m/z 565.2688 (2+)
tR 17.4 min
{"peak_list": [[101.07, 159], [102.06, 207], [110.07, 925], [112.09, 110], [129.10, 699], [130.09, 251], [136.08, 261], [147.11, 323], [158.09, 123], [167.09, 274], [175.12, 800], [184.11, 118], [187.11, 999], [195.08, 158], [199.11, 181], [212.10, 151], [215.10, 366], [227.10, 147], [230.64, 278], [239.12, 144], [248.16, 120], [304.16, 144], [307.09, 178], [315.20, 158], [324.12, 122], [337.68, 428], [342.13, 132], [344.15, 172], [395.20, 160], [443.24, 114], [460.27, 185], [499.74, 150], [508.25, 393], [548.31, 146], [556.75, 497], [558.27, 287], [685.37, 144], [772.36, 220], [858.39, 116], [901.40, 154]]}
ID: NPEDVDRER (99%)
PTMs: none
Formula: C44H72N16O19
Precursor error: +6.3 ppm
Share of listed intensity explained: 45%
Bond coverage: 7 of 8
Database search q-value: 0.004
Protein: Casein kinase I isoform epsilon (CSNK1E, P49674)
Protein positions: 300-308
Order taken from the database: V5-D6
Assigned peaks: imm. E = 102.06, imm. R-NH3 = 112.09, y1-NH3 = 158.09, y1 = 175.12, a2 = 184.11, b2-NH3 = 195.08, b2 = 212.10, y2 = 304.16, b3-NH3 = 324.12, y5++ = 337.68, internal PED = 342.13, internal EDV = 344.15, y6++ = 395.20, y3-NH3 = 443.24, y3 = 460.27, y8-NH3++ = 499.74, y8++ = 508.25, precursor-NH3++ = 556.75, y4-NH3 = 558.27, y6-NH3 = 772.36, y7-NH3 = 901.40

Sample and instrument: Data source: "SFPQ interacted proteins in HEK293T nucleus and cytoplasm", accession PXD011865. Sample origin: Homo sapiens. Conditions of this sample: strain: HEK293T; material: cytoplasmic fraction; extract: anti-SFPQ immunoprecipitation. enzyme=trypsin. MS/MS on LTQ Orbitrap Elite, fragmentation by HCD.